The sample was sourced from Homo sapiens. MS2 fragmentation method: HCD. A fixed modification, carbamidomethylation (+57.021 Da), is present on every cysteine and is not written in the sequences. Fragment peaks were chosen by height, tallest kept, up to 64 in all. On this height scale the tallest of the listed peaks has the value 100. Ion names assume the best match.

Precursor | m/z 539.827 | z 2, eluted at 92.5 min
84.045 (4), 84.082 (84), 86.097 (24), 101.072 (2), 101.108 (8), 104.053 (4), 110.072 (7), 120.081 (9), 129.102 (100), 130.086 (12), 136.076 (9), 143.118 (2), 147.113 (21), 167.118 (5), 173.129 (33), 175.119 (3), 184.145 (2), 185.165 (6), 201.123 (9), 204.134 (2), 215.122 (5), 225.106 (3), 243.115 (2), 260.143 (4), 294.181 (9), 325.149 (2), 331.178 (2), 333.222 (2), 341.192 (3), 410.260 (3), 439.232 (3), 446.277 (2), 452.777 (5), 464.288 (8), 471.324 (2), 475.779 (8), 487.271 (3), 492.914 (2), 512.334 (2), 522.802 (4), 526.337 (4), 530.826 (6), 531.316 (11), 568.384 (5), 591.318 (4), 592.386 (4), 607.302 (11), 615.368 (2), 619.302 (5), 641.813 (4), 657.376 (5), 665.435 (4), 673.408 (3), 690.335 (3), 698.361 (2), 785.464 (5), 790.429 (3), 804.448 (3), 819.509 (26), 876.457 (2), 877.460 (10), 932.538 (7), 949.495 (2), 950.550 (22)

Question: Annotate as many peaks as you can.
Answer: {"y1 +K": 147.113, "y2 +F": 294.181, "y4 +GL": 464.288, "y5 +K": 592.386, "y8 +GGI": 819.509, "y8++": 410.260, "y9 +M": 950.550, "y9++": 475.779, "b2 +KM": 260.143, "b5 +GGI": 487.271, "b6 +K": 615.368, "b8 +GL": 785.464, "b9 +F": 932.538, "y1-H2O": 129.102, "y1-NH3": 130.086, "y4-H2O": 446.277, "b2-NH3": 243.115, "a1": 101.108, "precursor-H2O++": 530.826, "precursor-NH3++": 531.316, "imm(K-NH3)": 84.082, "imm(L/I)": 86.097, "imm(M)": 104.053, "imm(F)": 120.081}

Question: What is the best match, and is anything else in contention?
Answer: KMGGIKGLFK
Confidence: 99%